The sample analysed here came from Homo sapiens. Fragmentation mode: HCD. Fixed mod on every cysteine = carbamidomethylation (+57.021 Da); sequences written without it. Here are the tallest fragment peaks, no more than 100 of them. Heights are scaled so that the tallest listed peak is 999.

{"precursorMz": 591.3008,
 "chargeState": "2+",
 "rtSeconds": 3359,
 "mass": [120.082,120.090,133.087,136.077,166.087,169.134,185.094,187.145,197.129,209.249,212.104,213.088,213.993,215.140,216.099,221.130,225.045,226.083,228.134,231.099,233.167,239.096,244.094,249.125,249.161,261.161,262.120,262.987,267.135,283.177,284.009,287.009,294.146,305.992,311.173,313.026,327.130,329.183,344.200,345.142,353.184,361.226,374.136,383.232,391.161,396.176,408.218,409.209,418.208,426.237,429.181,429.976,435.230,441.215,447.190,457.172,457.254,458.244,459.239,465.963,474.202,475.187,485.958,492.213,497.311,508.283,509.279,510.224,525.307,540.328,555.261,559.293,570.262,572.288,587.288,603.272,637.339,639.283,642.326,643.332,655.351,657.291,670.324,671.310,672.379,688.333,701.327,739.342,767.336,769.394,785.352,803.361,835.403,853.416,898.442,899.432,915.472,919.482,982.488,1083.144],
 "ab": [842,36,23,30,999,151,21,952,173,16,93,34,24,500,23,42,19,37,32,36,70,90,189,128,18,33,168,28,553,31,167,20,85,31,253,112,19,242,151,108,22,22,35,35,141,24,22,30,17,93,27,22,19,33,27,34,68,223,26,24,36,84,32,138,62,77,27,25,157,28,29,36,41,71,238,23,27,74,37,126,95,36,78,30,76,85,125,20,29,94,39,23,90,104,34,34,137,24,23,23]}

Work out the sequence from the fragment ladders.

With m/z 591.3008 and charge 2+, the precursor has a neutral mass of 1180.587 Da.

y ladder, starting at 19.018 for water plus a proton, read from the C-terminus:
y1 166.087: +147.069 = F
y2 267.135: +101.048 = T
y3 396.176: +129.041 = E
y4 510.224: +114.048 = N
y5 657.291: +147.067 = F
y7 853.416: +196.125 = a gap that fits P + V (order open)
Last y ion to whole peptide (MH+): 328.18 = residues not identified by this step

In the b series, reading runs from the N-terminus and begins at a proton (1.007):
b2 215.140: +214.133 = a gap that fits L/I + T (order open)
b3 329.183: +114.043 = N
b4 426.237: +97.054 = P
b5 525.307: +99.070 = V
b6 672.379: +147.072 = F
b8 915.472: +243.093 = a gap that fits D + Q, or E + N, or G + W (order open)
Gap between the last b ion and the whole peptide (MH+, less water): 248.11 = a gap that fits F + T (order open)

Sequence with mass gaps: [214.133]NPVFNETF.

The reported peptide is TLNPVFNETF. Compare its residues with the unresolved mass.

TL accounts for the 214.133 gap (calc. 214.132).
Whole peptide: calculated 1180.576 Da, measured 1180.587.

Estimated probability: 0.99
Assignments:
- y1, 166.09
- y2, 267.14
- y3, 396.18
- y4, 510.22
- y5, 657.29
- y7, 853.42
- b2, 215.14
- b3, 329.18
- b4, 426.24
- b5, 525.31
- b6, 672.38
- b8, 915.47
- y2-H2O, 249.13
- y4-H2O, 492.21
- y5-H2O, 639.28
- y6-NH3, 739.34
- y7-H2O, 835.40
- b2-H2O, 197.13
- b3-H2O, 311.17
- b4-NH3, 409.21
- b5-NH3, 508.28
- b6-NH3, 655.35
- b7-NH3, 769.39
- b8-NH3, 898.44
- a2, 187.15
- a5, 497.31
- int NP, 212.10
- int ET-H2O, 213.09
- int NE-CO, 216.10
- int NE-H2O, 226.08
- int LN, 228.13
- int ET, 231.10
- int NE, 244.09
- int FN, 262.12
- int NET-H2O, 327.13
- int PVF, 344.20
- int NET, 345.14
- int FNE, 391.16
- int NPVF, 458.24
- int PVFNE, 587.29
- int PVFNET, 688.33
- imm F, 120.08